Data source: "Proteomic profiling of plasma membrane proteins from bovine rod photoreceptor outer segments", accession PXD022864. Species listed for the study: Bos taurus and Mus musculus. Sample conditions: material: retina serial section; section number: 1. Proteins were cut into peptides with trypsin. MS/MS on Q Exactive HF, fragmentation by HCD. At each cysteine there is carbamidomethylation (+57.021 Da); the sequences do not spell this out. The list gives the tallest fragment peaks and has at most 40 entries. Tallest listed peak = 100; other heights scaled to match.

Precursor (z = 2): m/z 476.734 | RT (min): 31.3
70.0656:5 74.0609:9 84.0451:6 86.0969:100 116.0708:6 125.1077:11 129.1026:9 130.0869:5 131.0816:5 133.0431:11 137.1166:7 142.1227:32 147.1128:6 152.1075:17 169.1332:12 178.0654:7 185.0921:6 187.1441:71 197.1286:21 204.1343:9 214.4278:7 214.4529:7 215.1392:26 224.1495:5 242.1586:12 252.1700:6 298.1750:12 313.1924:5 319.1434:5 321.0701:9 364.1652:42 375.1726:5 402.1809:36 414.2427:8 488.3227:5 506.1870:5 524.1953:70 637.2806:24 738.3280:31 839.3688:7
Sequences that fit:
- LTTLCCGK | near certain
Formula: C38H69N11O13S2
Cleavages seen: 7 of 7
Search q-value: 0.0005
Source protein: Rhodopsin (Rho, P15409)
Residues: 318-325
Order not shown by the fragments: none
Identified fragments:
86.0969,imm L/I
187.1441,a2
524.1953,y4
364.1652,y3
738.3280,y6
215.1392,b2
637.2806,y5
197.1286,b2-H2O
298.1750,b3-H2O
133.0431,imm C(cam)
129.1026,y1-H2O
204.1343,y2
321.0701,internal CC
74.0609,imm T
839.3688,y7
147.1128,y1
319.1434,y5 2+
375.1726,internal TLC
506.1870,y4-H2O
130.0869,y1-NH3